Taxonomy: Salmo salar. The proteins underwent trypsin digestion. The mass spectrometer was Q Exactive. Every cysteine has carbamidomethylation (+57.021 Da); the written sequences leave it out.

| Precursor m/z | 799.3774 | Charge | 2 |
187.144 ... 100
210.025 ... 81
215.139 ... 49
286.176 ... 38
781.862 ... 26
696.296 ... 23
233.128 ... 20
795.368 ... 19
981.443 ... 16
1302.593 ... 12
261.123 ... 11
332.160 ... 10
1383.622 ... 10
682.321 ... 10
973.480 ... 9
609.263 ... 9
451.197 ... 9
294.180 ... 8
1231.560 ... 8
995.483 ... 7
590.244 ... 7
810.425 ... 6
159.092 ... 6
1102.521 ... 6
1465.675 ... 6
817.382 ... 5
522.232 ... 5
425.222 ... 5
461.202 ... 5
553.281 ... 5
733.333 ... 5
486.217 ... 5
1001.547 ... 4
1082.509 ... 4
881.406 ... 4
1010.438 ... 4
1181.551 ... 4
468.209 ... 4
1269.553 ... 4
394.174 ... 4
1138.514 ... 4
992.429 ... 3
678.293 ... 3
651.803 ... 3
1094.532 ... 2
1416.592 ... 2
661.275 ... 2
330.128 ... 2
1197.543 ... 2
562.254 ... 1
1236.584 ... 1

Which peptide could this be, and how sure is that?
1) TISDSLWVSSAGSCK, 99%

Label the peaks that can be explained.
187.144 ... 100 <a2>
210.025 ... 81 <n/a>
215.139 ... 49 <b2>
286.176 ... 38 <n/a>
781.862 ... 26 <n/a>
696.296 ... 23 <y7>
233.128 ... 20 <n/a>
795.368 ... 19 <y8>
981.443 ... 16 <y9>
1302.593 ... 12 <n/a>
261.123 ... 11 <n/a>
332.160 ... 10 <n/a>
1383.622 ... 10 <y13>
682.321 ... 10 <n/a>
973.480 ... 9 <n/a>
609.263 ... 9 <y6>
451.197 ... 9 <y4>
294.180 ... 8 <n/a>
1231.560 ... 8 <n/a>
995.483 ... 7 <n/a>
590.244 ... 7 <n/a>
810.425 ... 6 <n/a>
159.092 ... 6 <W immonium>
1102.521 ... 6 <n/a>
1465.675 ... 6 <n/a>
817.382 ... 5 <n/a>
522.232 ... 5 <y5>
425.222 ... 5 <n/a>
461.202 ... 5 <n/a>
553.281 ... 5 <n/a>
733.333 ... 5 <n/a>
486.217 ... 5 <b5-H2O>
1001.547 ... 4 <n/a>
1082.509 ... 4 <n/a>
881.406 ... 4 <n/a>
1010.438 ... 4 <n/a>
1181.551 ... 4 <y11>
468.209 ... 4 <n/a>
1269.553 ... 4 <n/a>
394.174 ... 4 <y3>
1138.514 ... 4 <n/a>
992.429 ... 3 <n/a>
678.293 ... 3 <y7-H2O>
651.803 ... 3 <n/a>
1094.532 ... 2 <y10>
1416.592 ... 2 <n/a>
661.275 ... 2 <n/a>
330.128 ... 2 <n/a>
1197.543 ... 2 <n/a>
562.254 ... 1 <n/a>
1236.584 ... 1 <n/a>

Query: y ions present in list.
y3, y4, y5, y6, y7, y8, y9, y10, y11 and y13.

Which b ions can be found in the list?
b2.